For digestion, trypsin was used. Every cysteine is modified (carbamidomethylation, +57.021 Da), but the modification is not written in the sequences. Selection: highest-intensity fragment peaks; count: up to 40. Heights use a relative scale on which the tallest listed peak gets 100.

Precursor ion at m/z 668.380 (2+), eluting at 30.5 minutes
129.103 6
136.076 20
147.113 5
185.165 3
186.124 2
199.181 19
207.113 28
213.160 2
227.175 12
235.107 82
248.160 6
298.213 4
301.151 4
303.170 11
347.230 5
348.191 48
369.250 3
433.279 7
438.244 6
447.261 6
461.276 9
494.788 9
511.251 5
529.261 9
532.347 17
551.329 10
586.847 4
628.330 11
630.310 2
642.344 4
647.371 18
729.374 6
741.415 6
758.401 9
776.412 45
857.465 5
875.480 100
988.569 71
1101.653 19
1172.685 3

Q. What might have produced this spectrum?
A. {"YAIIVEDGKVTK": 0.99}

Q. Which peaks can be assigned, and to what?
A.
y1-H2O+ 129.103
immonium Y 136.076
y1+ 147.113
internal IV-CO 185.165
internal GK 186.124
internal II-CO 199.181
a2+ 207.113
internal IV 213.160
internal II 227.175
b2+ 235.107
y2+ 248.160
internal AII 298.213
internal DGK 301.151
y3+ 347.230
b3+ 348.191
a4+ 433.279
y8++ 438.244
b4+ 461.276
y9++ 494.788
y5+ 532.347
y10++ 551.329
y11++ 586.847
y6+ 647.371
y7-H2O+ 758.401
y7+ 776.412
y8-H2O+ 857.465
y8+ 875.480
y9+ 988.569
y10+ 1101.653
y11+ 1172.685

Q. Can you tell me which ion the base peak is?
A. m/z 875.480 is labelled y8+, which refers to the last 8 residues (VEDGKVTK), charge 1+.

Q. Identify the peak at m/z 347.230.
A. The peak at m/z 347.230 is y3+: the last 3 residues (VTK), charge 1+.

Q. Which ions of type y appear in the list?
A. y1, y2, y3, y5, y6, y7, y8, y9, y10 and y11.

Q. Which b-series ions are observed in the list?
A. b2, b3 and b4.